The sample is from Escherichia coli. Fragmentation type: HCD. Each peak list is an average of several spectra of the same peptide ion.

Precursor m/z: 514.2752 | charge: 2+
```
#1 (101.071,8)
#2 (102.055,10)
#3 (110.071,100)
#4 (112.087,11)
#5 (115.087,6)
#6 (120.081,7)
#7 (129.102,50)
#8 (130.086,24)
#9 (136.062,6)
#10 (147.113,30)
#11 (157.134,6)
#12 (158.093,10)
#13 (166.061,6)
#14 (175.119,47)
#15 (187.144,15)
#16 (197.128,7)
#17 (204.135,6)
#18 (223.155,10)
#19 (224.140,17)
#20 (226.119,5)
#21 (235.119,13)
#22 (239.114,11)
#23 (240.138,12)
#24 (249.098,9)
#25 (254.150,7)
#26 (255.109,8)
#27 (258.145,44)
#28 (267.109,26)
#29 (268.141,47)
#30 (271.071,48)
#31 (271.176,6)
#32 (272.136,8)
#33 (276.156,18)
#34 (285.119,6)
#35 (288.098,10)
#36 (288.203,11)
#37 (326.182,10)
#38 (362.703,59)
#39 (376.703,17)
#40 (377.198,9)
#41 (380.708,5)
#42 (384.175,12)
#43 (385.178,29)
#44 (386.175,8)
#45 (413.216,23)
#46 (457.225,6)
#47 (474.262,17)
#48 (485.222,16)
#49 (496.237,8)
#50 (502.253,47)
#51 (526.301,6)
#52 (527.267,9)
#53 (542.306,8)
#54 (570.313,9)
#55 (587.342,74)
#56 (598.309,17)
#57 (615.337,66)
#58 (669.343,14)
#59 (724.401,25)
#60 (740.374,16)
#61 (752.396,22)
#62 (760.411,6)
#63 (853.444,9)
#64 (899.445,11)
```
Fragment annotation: 147.113 -> y1 +K | 276.156 -> y2 +E | 413.216 -> y3 +H | 526.301 -> y4 +L | 760.411 -> y6 +PH | 380.708 -> y6^2 | 268.141 -> b2 +Q[Gln->pyro-Glu]R | 502.253 -> b4 +PH | 615.337 -> b5 +L | 752.396 -> b6 +H | 376.703 -> b6^2 | 129.102 -> y1-H2O | 130.086 -> y1-NH3 | 258.145 -> y2-H2O | 485.222 -> b4-NH3 | 598.309 -> b5-NH3 | 474.262 -> a4 | 587.342 -> a5 | 724.401 -> a6 | 235.119 -> internal-PH | 239.114 -> internal-HE-CO | 249.098 -> internal-HE-H2O | 267.109 -> internal-HE | 102.055 -> imm(E) | 110.071 -> imm(H) | 112.087 -> imm(R-NH3) | 377.198 -> b6^2 13C
Putative peptide: Q[Gln->pyro-Glu]RPHLHEK
Probability correct: 0.99
Formula: C45H70N16O12
Monoisotopic mass: 1026.5359 Da
Cleavages seen: 5 of 7
Protein match: D-serine/D-alanine/glycine transporter (cycA, P0AAE0)